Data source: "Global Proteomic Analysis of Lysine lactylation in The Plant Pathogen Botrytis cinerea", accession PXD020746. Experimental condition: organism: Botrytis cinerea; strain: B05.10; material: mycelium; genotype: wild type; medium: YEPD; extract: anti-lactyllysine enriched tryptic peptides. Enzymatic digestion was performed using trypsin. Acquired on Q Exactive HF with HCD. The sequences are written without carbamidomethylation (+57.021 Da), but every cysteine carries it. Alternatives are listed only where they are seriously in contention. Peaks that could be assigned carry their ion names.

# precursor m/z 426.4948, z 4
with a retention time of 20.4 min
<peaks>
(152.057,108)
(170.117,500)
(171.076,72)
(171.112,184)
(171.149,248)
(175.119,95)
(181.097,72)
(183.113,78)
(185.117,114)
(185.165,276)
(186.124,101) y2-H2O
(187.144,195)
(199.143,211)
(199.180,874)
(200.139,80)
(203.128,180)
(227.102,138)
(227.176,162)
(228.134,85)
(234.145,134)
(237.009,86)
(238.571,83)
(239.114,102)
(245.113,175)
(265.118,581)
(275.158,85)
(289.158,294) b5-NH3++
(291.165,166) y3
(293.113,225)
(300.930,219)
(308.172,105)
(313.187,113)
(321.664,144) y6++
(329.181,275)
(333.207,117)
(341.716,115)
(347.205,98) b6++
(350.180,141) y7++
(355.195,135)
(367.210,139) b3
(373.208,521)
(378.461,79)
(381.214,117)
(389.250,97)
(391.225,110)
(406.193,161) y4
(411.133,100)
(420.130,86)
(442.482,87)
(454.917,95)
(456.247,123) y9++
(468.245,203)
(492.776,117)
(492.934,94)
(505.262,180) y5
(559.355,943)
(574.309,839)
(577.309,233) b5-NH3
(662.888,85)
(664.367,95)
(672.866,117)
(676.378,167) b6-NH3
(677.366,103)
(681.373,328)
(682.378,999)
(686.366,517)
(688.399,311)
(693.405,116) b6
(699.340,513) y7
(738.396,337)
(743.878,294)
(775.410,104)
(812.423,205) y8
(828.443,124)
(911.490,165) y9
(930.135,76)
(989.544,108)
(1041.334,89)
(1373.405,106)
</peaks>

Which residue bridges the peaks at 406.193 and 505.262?
Observed 99.069, residue mass 99.068, matched to valine (V).

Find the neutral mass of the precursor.
Evaluating 4 × (m/z − 1.00728) gives 1701.950 Da.

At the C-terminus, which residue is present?
Lysine, K.

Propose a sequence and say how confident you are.
KTHINVVVIGHVDSGK
Estimated confidence: very strong, 99%

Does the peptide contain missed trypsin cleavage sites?
1 in total, after K1.

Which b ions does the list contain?
b3 and b6.